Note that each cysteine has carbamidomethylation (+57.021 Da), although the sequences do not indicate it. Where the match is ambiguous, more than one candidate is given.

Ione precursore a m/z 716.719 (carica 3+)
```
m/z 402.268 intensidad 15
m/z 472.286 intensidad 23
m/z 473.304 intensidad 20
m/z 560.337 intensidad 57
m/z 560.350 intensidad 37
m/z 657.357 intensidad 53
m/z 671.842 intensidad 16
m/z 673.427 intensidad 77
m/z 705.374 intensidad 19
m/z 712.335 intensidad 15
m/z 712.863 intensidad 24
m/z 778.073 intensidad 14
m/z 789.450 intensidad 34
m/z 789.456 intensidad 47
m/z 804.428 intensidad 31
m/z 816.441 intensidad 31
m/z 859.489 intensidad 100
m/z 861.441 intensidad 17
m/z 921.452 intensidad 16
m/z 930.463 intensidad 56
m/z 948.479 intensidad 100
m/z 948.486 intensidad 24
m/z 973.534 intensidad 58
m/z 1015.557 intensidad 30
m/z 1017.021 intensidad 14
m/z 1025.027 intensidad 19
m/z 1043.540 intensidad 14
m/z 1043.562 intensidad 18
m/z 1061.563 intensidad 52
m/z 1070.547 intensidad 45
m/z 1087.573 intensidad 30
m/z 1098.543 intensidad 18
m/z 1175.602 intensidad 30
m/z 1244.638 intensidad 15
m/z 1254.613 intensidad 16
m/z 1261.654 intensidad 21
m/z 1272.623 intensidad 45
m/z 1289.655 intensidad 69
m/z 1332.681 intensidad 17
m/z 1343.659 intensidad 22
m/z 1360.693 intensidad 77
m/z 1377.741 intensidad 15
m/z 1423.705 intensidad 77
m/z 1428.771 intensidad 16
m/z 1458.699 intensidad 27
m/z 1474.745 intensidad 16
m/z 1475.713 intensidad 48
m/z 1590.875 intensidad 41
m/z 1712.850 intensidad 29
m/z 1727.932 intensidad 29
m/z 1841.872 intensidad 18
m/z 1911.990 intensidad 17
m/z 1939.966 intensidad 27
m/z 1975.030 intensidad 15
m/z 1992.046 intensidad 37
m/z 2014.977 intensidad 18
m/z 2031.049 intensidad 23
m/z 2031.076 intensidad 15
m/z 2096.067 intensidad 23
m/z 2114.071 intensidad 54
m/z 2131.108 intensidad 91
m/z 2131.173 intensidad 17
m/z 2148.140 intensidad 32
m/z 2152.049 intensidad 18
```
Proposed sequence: VGSGDKLFGSINNADLSAALAK (99%)
Molecular formula: C93H154N26O32
Intensity explained: 57%
Bond coverage: 14 of 21
Observed mass: 2147.135 Da
Labelled peaks: 402.268 is y4 | 473.304 is y5 | 560.337 is y6 | 657.357 is b7 | 671.842 is b14-H2O 2+ | 673.427 is y7 | 804.428 is b8 | 859.489 is y9 | 861.441 is b9 | 930.463 is b10-H2O | 948.479 is b10 | 973.534 is y10 | 1025.027 is y21 2+ | 1043.562 is b11-H2O | 1061.563 is b11 | 1070.547 is y11-NH3 | 1087.573 is y11 | 1175.602 is b12 | 1261.654 is a13 | 1272.623 is b13-NH3 | 1289.655 is b13 | 1343.659 is b14-NH3 | 1360.693 is b14 | 1458.699 is b15-NH3 | 1474.745 is y15-NH3 | 1475.713 is b15 | 1975.030 is y20-NH3 | 1992.046 is y20 | 2031.049 is y21-H2O | 2148.140 is prec

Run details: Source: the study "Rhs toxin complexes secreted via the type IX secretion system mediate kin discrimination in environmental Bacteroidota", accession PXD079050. The sample was obtained from Chryseobacterium nematophagum. Recorded for this sample: material: culture supernatant (secreted proteins); time: overnight culture; extract: TCA precipitation. The proteins were cleaved with trypsin. These spectra were measured on timsTOF HT.